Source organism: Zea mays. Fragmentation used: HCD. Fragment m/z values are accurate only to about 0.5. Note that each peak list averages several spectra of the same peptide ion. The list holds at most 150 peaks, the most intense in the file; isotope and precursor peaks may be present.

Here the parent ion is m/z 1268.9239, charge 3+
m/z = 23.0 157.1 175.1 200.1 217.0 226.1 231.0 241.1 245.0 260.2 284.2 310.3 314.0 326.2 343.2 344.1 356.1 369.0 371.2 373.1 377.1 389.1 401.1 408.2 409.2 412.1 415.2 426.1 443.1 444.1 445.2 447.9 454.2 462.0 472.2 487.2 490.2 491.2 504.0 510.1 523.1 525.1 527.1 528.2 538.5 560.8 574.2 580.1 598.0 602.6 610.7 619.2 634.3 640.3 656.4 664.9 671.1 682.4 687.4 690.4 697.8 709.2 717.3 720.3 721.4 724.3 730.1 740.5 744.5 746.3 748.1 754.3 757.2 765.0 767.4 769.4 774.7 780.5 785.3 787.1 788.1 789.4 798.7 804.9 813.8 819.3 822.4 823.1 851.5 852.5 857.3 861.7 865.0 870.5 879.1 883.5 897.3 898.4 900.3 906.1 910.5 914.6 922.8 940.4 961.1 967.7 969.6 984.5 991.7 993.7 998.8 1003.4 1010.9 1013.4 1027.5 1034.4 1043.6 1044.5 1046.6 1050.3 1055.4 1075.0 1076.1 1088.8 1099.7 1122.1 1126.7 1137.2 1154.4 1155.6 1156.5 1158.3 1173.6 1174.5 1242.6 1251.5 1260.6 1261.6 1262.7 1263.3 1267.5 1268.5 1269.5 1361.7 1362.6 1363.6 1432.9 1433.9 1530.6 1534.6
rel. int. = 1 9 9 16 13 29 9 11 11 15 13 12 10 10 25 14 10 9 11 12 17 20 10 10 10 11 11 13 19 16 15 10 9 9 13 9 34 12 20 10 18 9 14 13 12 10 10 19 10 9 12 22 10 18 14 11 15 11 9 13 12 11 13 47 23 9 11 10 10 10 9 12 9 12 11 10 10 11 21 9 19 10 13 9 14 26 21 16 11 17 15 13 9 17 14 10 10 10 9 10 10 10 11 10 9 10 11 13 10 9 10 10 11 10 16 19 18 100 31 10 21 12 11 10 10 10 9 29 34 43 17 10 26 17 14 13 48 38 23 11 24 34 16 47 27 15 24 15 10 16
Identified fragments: y9 (1044.5) | y11 (1260.6) | y12 (1361.7) | y6 (720.3) | y10-H2O (1155.6) | y11 isotope (1261.6) | y4 (490.2) | b11 (1154.4) | y12 isotope (1362.6) | y10 (1173.6) | a8 or y7 (819.3) | y6 isotope (721.4) | b15++ (822.4) | b10 (1055.4) | y3 (389.1) | b19++ (1043.6) | y10 isotope (1174.5) | y2 (260.2) | y11-H2O (1242.6) | b16++ (879.1) | b2 (217.0) | y4-H2O (472.2) | b14++ (765.0) | y4 isotope (491.2) | y3-H2O (371.2) | b7 (746.3) | b17++ (914.6) | b12++ (634.3)
First choice: TDEASNQTHAVIFNDLAQ[Deamidated]EDATATSEPQVTETELK, 0.85 or TDEASNQTHAVIFN[Deamidated]DLAQEDATATSEPQVTETELK, 0.15
Too few site-determining ions to place the modification firmly.
Theoretical neutral mass: 3803.7497 Da | Matched intensity: 31%